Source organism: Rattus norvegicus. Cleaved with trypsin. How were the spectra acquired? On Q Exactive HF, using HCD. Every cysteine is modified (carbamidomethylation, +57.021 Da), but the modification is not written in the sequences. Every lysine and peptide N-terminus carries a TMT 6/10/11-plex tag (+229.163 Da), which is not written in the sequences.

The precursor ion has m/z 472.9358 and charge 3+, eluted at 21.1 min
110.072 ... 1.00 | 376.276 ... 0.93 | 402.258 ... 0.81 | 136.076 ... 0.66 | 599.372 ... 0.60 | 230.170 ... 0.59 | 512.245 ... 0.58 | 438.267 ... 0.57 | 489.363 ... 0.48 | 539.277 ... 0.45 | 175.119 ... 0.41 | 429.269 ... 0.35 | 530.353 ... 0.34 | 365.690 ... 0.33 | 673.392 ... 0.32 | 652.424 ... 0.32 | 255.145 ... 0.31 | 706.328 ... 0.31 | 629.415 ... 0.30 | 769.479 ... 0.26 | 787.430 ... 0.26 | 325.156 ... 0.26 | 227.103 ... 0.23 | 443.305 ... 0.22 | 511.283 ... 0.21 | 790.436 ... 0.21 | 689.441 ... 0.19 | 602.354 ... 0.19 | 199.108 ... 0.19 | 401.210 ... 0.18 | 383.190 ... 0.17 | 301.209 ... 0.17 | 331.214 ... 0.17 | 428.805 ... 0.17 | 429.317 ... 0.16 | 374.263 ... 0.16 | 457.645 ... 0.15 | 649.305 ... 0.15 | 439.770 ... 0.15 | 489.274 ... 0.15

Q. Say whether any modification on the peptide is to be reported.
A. Yes, the peptide has deamidation on N1.

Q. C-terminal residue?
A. Lysine (K)

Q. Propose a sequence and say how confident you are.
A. N[Deamidated]GHPEYIK, 0.95

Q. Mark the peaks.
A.
m/z 110.072: immonium H
m/z 136.076: immonium Y
m/z 230.170: intact tag
m/z 376.276: y1
m/z 383.190: b5++
m/z 489.363: y2
m/z 511.283: a3
m/z 539.277: b3
m/z 652.424: y3

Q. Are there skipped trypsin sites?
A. No missed sites.